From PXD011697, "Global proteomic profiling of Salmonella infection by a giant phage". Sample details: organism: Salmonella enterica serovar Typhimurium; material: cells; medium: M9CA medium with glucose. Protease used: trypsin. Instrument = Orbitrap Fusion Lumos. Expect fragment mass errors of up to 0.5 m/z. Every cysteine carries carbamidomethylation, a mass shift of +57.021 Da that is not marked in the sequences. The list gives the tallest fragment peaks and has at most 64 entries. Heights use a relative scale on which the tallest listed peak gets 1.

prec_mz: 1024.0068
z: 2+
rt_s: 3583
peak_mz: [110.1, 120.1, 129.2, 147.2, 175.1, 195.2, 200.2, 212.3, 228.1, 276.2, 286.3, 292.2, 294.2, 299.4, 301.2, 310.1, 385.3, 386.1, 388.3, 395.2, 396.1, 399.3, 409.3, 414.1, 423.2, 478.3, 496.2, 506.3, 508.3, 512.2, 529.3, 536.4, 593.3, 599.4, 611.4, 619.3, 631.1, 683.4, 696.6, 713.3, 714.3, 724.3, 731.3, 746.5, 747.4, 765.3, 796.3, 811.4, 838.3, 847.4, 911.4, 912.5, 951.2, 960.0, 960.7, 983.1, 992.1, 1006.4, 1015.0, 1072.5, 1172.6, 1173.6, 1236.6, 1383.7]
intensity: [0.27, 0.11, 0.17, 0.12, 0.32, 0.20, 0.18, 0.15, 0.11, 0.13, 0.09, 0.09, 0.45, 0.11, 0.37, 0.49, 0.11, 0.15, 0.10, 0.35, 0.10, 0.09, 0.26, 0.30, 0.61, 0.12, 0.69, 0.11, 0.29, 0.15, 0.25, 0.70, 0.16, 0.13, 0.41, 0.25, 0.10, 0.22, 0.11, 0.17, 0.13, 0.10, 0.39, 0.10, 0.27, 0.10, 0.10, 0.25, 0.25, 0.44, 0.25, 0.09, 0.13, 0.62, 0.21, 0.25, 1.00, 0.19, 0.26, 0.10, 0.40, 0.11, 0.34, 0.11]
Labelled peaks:
* 175.1 = y1 +R
* 593.3 = y5
* 911.4 = y9
* 1236.6 = y12 +PLD
* 195.2 = b2 +HG
* 310.1 = b3 +D
* 423.2 = b4 +I
* 536.4 = b5 +I
* 683.4 = b6 +M[Oxidation]
* 811.4 = b7 +K
* 292.2 = b3-H2O
* 508.3 = a5
* 1015.0 = precursor-H2O 2+
* 120.1 = immonium F
* 912.5 = y9 isotope
Best hit: HGDIIM[Oxidation]KPLDGM[Oxidation]GGASIFR - confident
Theoretical neutral mass: 2046.0027 Da | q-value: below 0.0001 | Observed mass: 2045.999 Da | Residues whose order the peaks leave open: H1-G2, P8-D10, G11-G14, A15-F18